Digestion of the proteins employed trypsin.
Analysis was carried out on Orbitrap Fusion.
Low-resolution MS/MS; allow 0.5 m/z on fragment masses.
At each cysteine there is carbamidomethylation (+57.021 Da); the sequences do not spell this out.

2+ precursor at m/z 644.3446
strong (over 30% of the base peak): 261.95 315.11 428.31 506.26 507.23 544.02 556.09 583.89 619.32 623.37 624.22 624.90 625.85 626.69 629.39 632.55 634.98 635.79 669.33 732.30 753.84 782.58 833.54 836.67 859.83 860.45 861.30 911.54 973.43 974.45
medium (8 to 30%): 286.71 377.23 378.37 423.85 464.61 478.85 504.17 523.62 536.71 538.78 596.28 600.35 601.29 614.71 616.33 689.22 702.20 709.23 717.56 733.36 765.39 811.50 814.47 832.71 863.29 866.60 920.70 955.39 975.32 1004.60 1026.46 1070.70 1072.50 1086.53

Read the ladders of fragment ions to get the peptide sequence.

For precursor m/z 644.3446 and charge 2+: neutral mass 1286.675 Da.

Start at 19.018 (water plus a proton) and follow the y series from the C-terminus:
y2 261.95: +242.93 = a gap consistent with D + K/Q, or E + N, or G + W, or R + S
y3 377.23: +115.28 = D
y4 506.26: +129.03 = E
y5 619.32: +113.06 = L/I
y6 732.30: +112.98 = L/I
y7 860.45: +128.15 = K/Q
y8 973.43: +112.98 = L/I
y9 1086.53: +113.10 = L/I
From: last y ion; to: whole peptide (MH+); difference: 201.15 = a gap consistent with N + S

b ions: N-terminus first, starting mass one proton (1.007):
b(n) 315.11: +314.10 = a gap consistent with K/Q + W
b(n) 428.31: +113.20 = L/I
b(n) 669.33: +241.02 = a gap consistent with K/Q + L/I
b(n) 782.58: +113.25 = L/I
b(n) 911.54: +128.96 = E
b(n) 1026.46: +114.92 = D
From the final b ion to the whole peptide (MH+ minus water): 243.21 = a gap consistent with D + K/Q, or E + N, or G + W, or R + S

Combined: <gap 201.15>LL(K/Q)LLED<gap 242.93>. These steps give only the mass of each gap. Mass does not tell L from I, so L stands for either.

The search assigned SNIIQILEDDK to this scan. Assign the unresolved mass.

The gap of 201.15 is SN, calculated 201.075.
The gap of 242.93 is DK, calculated 243.122.
The whole peptide comes to 1286.672 Da, against 1286.675 measured.

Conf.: 99%
Peak annotations: {"261.95": "y2", "315.11": "b3", "377.23": "y3", "428.31": "b4", "506.26": "y4", "544.02": "y9(2+)", "619.32": "y5", "634.98": "precursor-H2O(2+)", "669.33": "b6", "732.30": "y6", "733.36": "y6 iso1", "765.39": "b7-NH3", "782.58": "b7", "860.45": "y7", "861.30": "y7 iso1", "911.54": "b8", "955.39": "y8-H2O", "973.43": "y8", "974.45": "y8 iso1", "1026.46": "b9", "1086.53": "y9"}